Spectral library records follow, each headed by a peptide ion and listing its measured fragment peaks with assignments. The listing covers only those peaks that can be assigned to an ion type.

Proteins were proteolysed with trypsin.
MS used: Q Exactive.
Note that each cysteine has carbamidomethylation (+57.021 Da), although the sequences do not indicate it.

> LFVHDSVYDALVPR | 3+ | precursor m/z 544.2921
(120.081 71) [Imm-F]
(136.076 100) [Imm-Y]
(175.119 35) [y1]
(255.145 9) [y2-NH3]
(272.173 28) [y2]
(371.241 43) [y3]
(484.327 41) [y4]
(555.359 38) [y5]
(670.391 37) [y6]
(681.338 8) [b6-H2O]
(699.353 13) [b6]
(780.405 9) [b7-H2O]
(798.420 21) [b7]
(833.451 7) [y7]
(1076.503 8) [b9]
Assignment confidence: 0.99

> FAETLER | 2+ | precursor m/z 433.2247
(86.097 6) [Imm-L/I]
(102.056 3) [Imm-E]
(112.088 1) [Imm-R-NH3]
(120.082 100) [Imm-F]
(173.093 1) [int. AE-CO]
(175.120 13) [y1]
(191.119 36) [a2]
(201.088 2) [int. AE]
(219.114 18) [b2]
(287.137 2) [y2-NH3]
(304.163 3) [y2]
(348.157 1) [b3]
(400.222 1) [y3-NH3]
(417.248 4) [y3]
(518.296 18) [y4]
(629.329 6) [y5-H2O]
(647.339 32) [y5]
(700.360 1) [y6-H2O]
(718.376 19) [y6]
Assignment confidence: 0.99

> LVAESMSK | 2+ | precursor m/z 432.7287
(72.082 39) [Imm-V]
(84.082 32) [Imm-K-NH3]
(86.097 97) [Imm-L/I]
(101.108 5) [Imm-K]
(102.056 2) [Imm-E]
(104.054 6) [Imm-M]
(129.103 19) [y1-H2O]
(130.087 4) [y1-NH3]
(147.114 9) [y1]
(173.093 4) [int. AE-CO]
(185.166 100) [a2]
(201.088 5) [int. AE]
(213.161 26) [b2]
(216.135 4) [y2-H2O]
(234.146 19) [y2]
(270.110 4) [int. AES-H2O]
(288.121 8) [int. AES]
(306.113 2) [int. SMS]
(365.188 6) [y3]
(423.723 3) [precursor-H2O^2]
(452.220 17) [y4]
(581.263 8) [y5]
(634.286 3) [y6-H2O]
(652.301 74) [y6]
(751.372 12) [y7]
Assignment confidence: 0.99

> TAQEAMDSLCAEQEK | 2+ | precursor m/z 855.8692
(129.103 6) [y1-H2O]
(145.098 41) [a2]
(173.093 38) [b2]
(301.152 32) [b3]
(329.148 29) [int. AQE]
(387.191 9) [y3-NH3]
(404.218 23) [y3]
(412.190 8) [b4-H2O]
(430.197 26) [b4]
(483.218 9) [b5-H2O]
(501.236 24) [b5]
(533.262 22) [y4]
(604.297 23) [y5]
(760.827 52) [y13-H2O^2]
(764.328 51) [y6]
(877.414 24) [y7]
(964.446 65) [y8]
(1079.474 83) [y9]
(1210.515 99) [y10]
(1281.550 100) [y11]
(1410.598 62) [y12]
Assignment confidence: 0.99

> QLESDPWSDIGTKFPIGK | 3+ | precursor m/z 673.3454
(147.113 12) [y1]
(159.092 38) [Imm-W]
(186.125 5) [y2-H2O]
(204.135 41) [y2]
(214.156 37) [a2]
(224.141 10) [b2-H2O]
(225.124 27) [b2-NH3]
(242.151 12) [b2]
(256.146 14) [int. PW-CO]
(284.141 23) [int. PW]
(354.166 19) [b3-NH3]
(414.273 49) [y4]
(424.260 5) [y8^2]
(480.798 18) [y9^2]
(486.201 29) [int. SDPW]
(555.243 41) [b5-H2O]
(561.343 23) [y5]
(581.831 10) [y11^2]
(652.297 12) [b6-H2O]
(667.346 23) [precursor-H2O^3]
(689.439 9) [y6]
(714.390 20) [y13-H2O^2]
(723.397 100) [y13^2]
(780.911 10) [y14^2]
(790.481 13) [y7]
(824.421 13) [y15^2]
(838.379 5) [b7-H2O]
(847.506 60) [y8]
(879.945 12) [y16-H2O^2]
(888.952 17) [y16^2]
(960.598 21) [y9]
(1040.432 20) [b9-H2O]
(1075.619 16) [y10]
(1162.647 37) [y11]
(1348.739 5) [y12]
Assignment confidence: 0.99